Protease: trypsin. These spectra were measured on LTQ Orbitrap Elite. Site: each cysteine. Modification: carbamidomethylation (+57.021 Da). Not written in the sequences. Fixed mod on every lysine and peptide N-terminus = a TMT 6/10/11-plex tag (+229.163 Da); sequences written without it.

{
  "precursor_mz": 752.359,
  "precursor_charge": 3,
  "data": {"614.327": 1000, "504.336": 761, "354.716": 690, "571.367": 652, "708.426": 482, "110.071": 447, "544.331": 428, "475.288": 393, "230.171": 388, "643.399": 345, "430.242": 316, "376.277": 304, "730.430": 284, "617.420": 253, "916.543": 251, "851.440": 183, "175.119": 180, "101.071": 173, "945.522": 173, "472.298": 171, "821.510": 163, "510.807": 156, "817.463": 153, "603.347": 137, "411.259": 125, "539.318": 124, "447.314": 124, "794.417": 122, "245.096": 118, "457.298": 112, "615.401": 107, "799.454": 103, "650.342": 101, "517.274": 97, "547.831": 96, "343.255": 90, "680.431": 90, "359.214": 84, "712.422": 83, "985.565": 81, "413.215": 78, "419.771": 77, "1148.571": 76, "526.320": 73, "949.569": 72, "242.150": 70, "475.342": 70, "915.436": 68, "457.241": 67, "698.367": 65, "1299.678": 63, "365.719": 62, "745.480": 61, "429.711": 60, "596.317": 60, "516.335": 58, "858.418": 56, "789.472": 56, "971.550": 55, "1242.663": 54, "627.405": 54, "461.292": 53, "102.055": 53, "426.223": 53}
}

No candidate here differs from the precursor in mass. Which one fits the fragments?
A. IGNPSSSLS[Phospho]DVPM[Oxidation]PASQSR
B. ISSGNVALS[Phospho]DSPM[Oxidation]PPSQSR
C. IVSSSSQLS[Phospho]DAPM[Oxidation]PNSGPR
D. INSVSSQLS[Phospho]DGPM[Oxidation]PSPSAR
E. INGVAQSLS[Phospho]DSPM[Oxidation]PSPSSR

D: INSVSSQLS[Phospho]DGPM[Oxidation]PSPSAR.

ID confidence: 99%
Matched peaks: 175.119 [y1], 430.242 [y4], 517.274 [y5], 614.327 [y6], 858.418 [y8], 429.711 [y8++], 915.436 [y9], 343.255 [b1], 457.298 [b2], 544.331 [b3], 643.399 [b4], 730.430 [b5], 817.463 [b6], 945.522 [b7], 413.215 [y4-NH3], 596.317 [y6-H2O], 794.417 [y8-CH4SO], 851.440 [y9-CH4SO], 526.320 [b3-H2O], 712.422 [b5-H2O], 799.454 [b6-H2O], 1242.663 [b10-H3PO4], 1299.678 [b11-H3PO4], 516.335 [a3], 615.401 [a4], 789.472 [a6], 101.071 [Q immonium], 230.171 [cleaved tag]